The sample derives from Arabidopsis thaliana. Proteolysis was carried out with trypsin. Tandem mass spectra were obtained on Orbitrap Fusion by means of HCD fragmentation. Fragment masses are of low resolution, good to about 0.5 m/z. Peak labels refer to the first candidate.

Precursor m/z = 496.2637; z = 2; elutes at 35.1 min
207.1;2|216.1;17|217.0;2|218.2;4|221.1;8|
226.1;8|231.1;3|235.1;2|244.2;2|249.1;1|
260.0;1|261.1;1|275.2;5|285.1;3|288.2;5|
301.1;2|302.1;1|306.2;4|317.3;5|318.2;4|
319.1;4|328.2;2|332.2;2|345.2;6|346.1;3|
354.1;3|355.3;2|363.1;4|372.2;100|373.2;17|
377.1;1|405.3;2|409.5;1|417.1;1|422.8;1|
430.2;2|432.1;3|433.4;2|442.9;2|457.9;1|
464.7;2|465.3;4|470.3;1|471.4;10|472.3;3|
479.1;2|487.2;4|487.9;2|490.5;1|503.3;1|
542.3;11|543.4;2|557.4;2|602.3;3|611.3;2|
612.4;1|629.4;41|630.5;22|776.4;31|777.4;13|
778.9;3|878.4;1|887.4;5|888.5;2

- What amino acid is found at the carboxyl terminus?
  Lysine, K.

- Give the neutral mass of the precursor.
  The calculation (m/z − 1.00728) × 2 returns 990.513 Da.

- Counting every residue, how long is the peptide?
  Peptide length = 10 residues.

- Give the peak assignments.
  218.2 y2 +AK | 275.2 y3 +G | 372.2 y4 +P | 471.4 y5 +V | 542.3 y6 +A | 629.4 y7 +S | 776.4 y8 +F | 216.1 b2 +NT | 363.1 b3 +F | 345.2 b3-H2O | 602.3 b6-H2O | 373.2 y4 isotope | 472.3 y5 isotope | 543.4 y6 isotope | 630.5 y7 isotope | 777.4 y8 isotope

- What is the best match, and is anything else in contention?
  NTFSAVPGAK
Match probability: 99%

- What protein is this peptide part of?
  Tocopherol cyclase, chloroplastic (VTE1, Q94FY7), residues 171 to 180 (shared; other genes: 1).